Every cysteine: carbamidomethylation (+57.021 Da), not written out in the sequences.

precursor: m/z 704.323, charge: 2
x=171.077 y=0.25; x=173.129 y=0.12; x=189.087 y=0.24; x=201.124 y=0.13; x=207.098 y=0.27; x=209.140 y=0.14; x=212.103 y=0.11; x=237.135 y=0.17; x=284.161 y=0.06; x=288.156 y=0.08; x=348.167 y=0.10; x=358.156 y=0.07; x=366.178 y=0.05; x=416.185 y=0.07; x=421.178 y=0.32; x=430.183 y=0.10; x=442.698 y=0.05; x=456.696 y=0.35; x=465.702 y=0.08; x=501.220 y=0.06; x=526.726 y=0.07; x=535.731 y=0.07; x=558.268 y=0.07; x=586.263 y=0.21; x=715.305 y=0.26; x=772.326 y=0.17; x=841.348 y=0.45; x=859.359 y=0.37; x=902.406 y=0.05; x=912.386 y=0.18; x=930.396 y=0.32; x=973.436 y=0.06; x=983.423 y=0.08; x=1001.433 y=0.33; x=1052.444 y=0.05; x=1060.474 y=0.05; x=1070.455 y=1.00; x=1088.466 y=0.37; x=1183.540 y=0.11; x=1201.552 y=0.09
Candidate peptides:
- HVEGYEGSAASIST [0.99]
Mods: none | Formula: C59H90N16O24 | Monoisotopic mass: 1406.6314 Da | Bonds covered: 10 of 13 | Taxon: Mus musculus | Stretches of unproven order: H1-V2, G4-Y5, S13-T14
Interpreted peaks:
1070.455 → b(11)-H2O
841.348 → b(8)-H2O
859.359 → b(8)
1088.466 → b(11)
456.696 → b(9)-H2O++
1001.433 → b(10)
930.396 → b(9)
421.178 → b(8)-H2O++
207.098 → y(2)
715.305 → b(6)
189.087 → y(2)-H2O
586.263 → b(5)
912.386 → b(9)-H2O
772.326 → b(7)
237.135 → b(2)
209.140 → a(2)
201.124 → internal SI
173.129 → internal SI-CO
1183.540 → b(12)-H2O
348.167 → b(3)-H2O
430.183 → b(8)++
1201.552 → b(12)
465.702 → b(9)++
288.156 → internal SIS
983.423 → b(10)-H2O
558.268 → a(5)
535.731 → b(11)-H2O++
973.436 → a(10)
501.220 → b(10)++
366.178 → b(3)
1060.474 → a(11)
902.406 → a(9)

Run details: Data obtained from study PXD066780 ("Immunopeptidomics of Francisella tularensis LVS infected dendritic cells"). Proteolytic digestion was not part of the sample preparation. Spectra were acquired on Q Exactive.